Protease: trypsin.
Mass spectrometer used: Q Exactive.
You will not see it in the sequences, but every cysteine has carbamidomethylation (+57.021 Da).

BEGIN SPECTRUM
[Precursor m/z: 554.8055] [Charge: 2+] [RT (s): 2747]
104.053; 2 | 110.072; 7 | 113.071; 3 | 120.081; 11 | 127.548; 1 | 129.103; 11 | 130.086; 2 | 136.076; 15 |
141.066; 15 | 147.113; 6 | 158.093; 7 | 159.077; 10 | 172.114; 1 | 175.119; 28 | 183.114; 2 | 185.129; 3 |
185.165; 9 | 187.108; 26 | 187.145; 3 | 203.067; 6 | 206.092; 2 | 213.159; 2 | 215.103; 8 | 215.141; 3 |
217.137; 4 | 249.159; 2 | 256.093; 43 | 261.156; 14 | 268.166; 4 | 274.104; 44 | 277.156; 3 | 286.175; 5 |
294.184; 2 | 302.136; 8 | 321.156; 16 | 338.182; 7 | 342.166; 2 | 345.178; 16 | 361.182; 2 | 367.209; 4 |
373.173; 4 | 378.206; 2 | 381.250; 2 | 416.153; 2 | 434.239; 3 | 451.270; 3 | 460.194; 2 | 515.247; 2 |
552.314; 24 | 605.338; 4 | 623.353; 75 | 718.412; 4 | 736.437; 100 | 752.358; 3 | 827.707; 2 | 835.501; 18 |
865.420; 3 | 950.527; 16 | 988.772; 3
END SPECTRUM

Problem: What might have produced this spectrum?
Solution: ASDVLATLYR (very strong, 99%)

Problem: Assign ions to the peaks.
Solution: y1 175.12 | y2 338.18 | y3 451.27 | y4 552.31 | y5 623.35 | y6 736.44 | y7 835.50 | y8 950.53 | b2 159.08 | b3 274.10 | b4 373.17 | y1-NH3 158.09 | y2-NH3 321.16 | y3-NH3 434.24 | y5-H2O 605.34 | b2-H2O 141.07 | b3-H2O 256.09 | a4 345.18 | internal-LA 185.13 | internal-VL-CO 185.17 | internal-DV-CO 187.11 | internal-TL-CO 187.15 | internal-SD 203.07 | internal-VL 213.16 | internal-DV 215.10 | internal-TL 215.14 | internal-LY-CO 249.16 | internal-LAT-H2O 268.17 | internal-LY 277.16 | internal-LAT 286.18 | internal-SDV 302.14 | imm Y 136.08

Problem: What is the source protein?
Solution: Oligopeptidase F (pepF, S5ZZB5, Treponema pedis), residues 459 to 468.

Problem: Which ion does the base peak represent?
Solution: The ion observed at m/z 736.437 is y6. It represents the last 6 residues (LATLYR), charge 1+.